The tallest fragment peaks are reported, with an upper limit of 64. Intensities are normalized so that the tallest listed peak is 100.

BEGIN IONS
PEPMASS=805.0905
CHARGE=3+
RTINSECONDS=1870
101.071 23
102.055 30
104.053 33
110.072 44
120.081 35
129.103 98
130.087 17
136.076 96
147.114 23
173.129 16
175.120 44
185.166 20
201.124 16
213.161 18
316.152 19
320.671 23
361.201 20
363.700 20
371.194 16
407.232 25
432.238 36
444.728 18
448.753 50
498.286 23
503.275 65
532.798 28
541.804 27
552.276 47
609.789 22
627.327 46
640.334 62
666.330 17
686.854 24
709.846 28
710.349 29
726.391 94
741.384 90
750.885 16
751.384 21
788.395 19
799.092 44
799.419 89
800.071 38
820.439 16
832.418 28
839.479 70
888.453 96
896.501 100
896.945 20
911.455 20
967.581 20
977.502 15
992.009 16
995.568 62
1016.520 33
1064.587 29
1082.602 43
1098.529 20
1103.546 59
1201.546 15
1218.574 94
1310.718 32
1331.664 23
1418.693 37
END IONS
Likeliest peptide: QRNVEVIGVSIDSQFTHAAWR (high)
Elemental formula: C106H165N33O32
Monoisotopic mass: 2412.2298 Da
Mass error: +8.2 ppm
Matched intensity: 78%
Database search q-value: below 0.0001
Protein match: Thioredoxin peroxidase (DVU_2247, Q729V1)
Position in protein: 71-91
Fragment annotation:
- y1 +R, 175.120
- y2 +W, 361.201
- y3 +A, 432.238
- y4 +A, 503.275
- y5 +H, 640.334
- y5(2+), 320.671
- y6 +T, 741.384
- y6(2+), 371.194
- y7 +F, 888.453
- y7(2+), 444.728
- y8 +Q, 1016.520
- y9 +S, 1103.546
- y9(2+), 552.276
- y10 +D, 1218.574
- y10(2+), 609.789
- y11 +I, 1331.664
- y11(2+), 666.330
- y12 +S, 1418.693
- y12(2+), 709.846
- b4, 498.286
- b5 +E, 627.327
- b6 +V, 726.391
- b6(2+), 363.700
- b7 +I, 839.479
- b8 +G, 896.501
- b8(2+), 448.753
- b9 +V, 995.568
- b10 +S, 1082.602
- b10(2+), 541.804
- b12 +ID, 1310.718
- y10-17, 1201.546
- b10-18, 1064.587
- b10-18(2+), 532.798
- a1, 101.071
- a9, 967.581
- precursor-18(3+), 799.092
- precursor-17(3+), 799.419
- int. SI-28, 173.129
- int. VI-28, 185.166
- int. SI, 201.124
- int. VI, 213.161
- int. SID, 316.152
- Imm-E, 102.055
- Imm-H, 110.072
- Imm-F, 120.081
- y12(2+) isotope, 710.349

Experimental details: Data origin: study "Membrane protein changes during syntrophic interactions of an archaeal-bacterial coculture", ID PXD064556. Organisms in this study: Nitratidesulfovibrio vulgaris str. Hildenborough and Methanococcus maripaludis S2. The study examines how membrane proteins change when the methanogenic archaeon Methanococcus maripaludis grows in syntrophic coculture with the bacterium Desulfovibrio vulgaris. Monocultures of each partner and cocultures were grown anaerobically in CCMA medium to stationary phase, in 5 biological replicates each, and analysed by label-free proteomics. Sample details: material: whole cells; medium: CCMA medium, anaerobic, 37 °C; time: stationary phase. The digestion used trypsin. Acquisition: HCD on Orbitrap Exploris 480.